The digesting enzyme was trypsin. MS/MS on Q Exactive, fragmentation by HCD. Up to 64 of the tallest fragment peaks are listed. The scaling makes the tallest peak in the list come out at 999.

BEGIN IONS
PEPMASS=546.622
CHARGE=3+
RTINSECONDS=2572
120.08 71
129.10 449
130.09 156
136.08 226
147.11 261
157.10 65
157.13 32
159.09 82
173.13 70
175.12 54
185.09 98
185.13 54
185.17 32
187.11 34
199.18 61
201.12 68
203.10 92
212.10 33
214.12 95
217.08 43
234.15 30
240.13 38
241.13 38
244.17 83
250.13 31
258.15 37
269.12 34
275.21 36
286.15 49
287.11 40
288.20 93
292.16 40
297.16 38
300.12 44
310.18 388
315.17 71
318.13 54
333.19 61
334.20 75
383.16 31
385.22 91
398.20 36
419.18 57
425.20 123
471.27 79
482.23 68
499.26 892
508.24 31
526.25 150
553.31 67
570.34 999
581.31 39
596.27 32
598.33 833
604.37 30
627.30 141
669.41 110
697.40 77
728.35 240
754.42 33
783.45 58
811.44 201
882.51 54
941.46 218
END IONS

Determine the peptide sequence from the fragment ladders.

Precursor (3+) at m/z 546.622: neutral mass 1636.844 Da.

y series, reading in from the C-terminus, initial value water plus a proton (19.018):
y1 147.11: +128.09 = K
y2 310.18: +163.07 = Y
y3 425.20: +115.02 = D
y4 526.25: +101.05 = T
y5 627.30: +101.05 = T
y6 728.35: +101.05 = T
y ion 941.46: +213.11 = possibly G + R, or N + V (order not shown)
Delta mass, final y ion to intact peptide (MH+): 696.39 = unidentified residues

The b series is read from the N-terminus and starts from a proton (1.007):
b2 286.15: +285.14 = possibly E + R, or V + W (order not shown)
b3 385.22: +99.07 = V
b4 499.26: +114.04 = N
b5 598.33: +99.07 = V
b6 697.40: +99.07 = V
b7 754.42: +57.02 = G
b8 811.44: +57.02 = G

Between the cleavages of b 811.44 and y 728.35, by the precursor mass: 99.07 = V

These steps get as far as [285.14 Da]VNVVGGVTTTDYK, leaving the gaps open.

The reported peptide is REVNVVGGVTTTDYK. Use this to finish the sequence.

- RE: calculated 285.144, observed 285.14
The whole peptide comes to 1636.842 Da, against 1636.844 measured.

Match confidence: 0.99
Labelled peaks: 129.10 = y1-H2O; 130.09 = y1-NH3; 136.08 = Imm-Y; 147.11 = y1; 157.10 = int. VG; 173.13 = int. VT-CO; 185.09 = int. TT-H2O; 201.12 = int. VT; 203.10 = int. TT; 214.12 = int. VN; 217.08 = int. TD; 240.13 = int. GVT-H2O; 241.13 = b4-H2O²⁺; 250.13 = b4²⁺; 258.15 = int. GVT; 269.12 = b2-NH3; 286.15 = b2; 292.16 = y2-H2O; 300.12 = int. TTD-H2O; 310.18 = y2; 315.17 = int. GGVT; 318.13 = int. TTD; 385.22 = b3; 419.18 = int. TTTD; 425.20 = y3; 471.27 = a4; 482.23 = b4-NH3; 499.26 = b4; 508.24 = y4-H2O; 526.25 = y4; 570.34 = a5; 581.31 = b5-NH3; 598.33 = b5; 627.30 = y5; 669.41 = a6; 697.40 = b6; 728.35 = y6; 754.42 = b7; 783.45 = a8; 811.44 = b8; 941.46 = y9